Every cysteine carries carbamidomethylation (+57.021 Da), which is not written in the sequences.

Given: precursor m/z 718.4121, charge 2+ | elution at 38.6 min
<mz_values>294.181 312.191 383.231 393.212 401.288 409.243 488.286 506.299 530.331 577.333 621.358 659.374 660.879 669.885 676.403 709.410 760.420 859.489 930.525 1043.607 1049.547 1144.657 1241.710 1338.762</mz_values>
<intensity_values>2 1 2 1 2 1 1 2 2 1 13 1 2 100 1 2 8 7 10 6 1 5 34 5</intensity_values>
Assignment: PPPTLAVTEELLR
Est. probability: 0.99
Also possible: none found
PTMs: none
Formula: C65H110N16O20
Monoisotopic mass: 1434.8082 Da
Error: +1.0 ppm
Intensity explained: 99%
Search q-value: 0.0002
Cleavage: one end was not made by the enzyme
Residues the ladder does not order: L11-R13
Peak annotations: y12^2 669.885; y11 1241.710; y11^2 621.358; y8 930.525; y6 760.420; y7 859.489; y9 1043.607; y10 1144.657; y12 1338.762; parent-18^2 709.410; y12-18^2 660.879; internal PTLA 383.231; b5 506.299; y3 401.288; internal PTL-18 294.181; y4 530.331; b6 577.333; y5 659.374; b7 676.403; b4 393.212; internal PPTL 409.243; b5-18 488.286; internal PTL 312.191

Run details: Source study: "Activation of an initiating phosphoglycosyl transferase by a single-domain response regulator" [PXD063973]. The sample under study is from Myxococcus xanthus DK 1622. enzyme=trypsin. For these measurements the instrument was Orbitrap Exploris 480 and fragmentation was done by HCD.